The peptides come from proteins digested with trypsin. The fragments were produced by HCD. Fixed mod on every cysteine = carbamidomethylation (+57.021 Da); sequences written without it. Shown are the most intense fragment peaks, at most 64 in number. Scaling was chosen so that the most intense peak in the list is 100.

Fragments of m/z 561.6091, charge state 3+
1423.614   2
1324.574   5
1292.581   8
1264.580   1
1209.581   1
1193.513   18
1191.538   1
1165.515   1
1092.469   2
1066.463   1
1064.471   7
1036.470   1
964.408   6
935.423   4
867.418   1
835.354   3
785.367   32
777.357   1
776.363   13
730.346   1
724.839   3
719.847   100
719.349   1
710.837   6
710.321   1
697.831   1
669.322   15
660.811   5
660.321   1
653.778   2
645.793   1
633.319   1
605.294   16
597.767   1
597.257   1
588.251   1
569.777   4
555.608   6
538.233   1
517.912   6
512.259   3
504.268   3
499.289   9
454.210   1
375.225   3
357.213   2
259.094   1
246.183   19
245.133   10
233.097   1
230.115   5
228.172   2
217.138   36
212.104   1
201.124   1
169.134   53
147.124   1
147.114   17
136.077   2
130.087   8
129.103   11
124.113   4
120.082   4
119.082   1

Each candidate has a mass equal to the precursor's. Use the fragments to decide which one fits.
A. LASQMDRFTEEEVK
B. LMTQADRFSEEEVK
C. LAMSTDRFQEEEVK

B: LMTQADRFSEEEVK.

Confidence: 0.99
Annotated peaks: 120.08 -> immonium F; 129.10 -> y1-H2O; 130.09 -> y1-NH3; 147.11 -> y1; 212.10 -> internal TQ-H2O; 217.14 -> a2; 228.17 -> y2-H2O; 230.12 -> internal TQ; 233.10 -> internal MT; 245.13 -> b2; 246.18 -> y2; 259.09 -> internal EE; 357.21 -> y3-H2O; 375.23 -> y3; 504.27 -> y4; 512.26 -> y8++; 555.61 -> precursor-H2O+++; 569.78 -> y9++; 605.29 -> y10++; 633.32 -> y5; 645.79 -> b11-H2O++; 660.32 -> y11-H2O++; 660.81 -> y11-NH3++; 669.32 -> y11++; 710.32 -> b12-H2O++; 710.84 -> y12-H2O++; 719.85 -> y12++; 776.36 -> y13-H2O++; 785.37 -> y13++; 867.42 -> y7; 1209.58 -> y10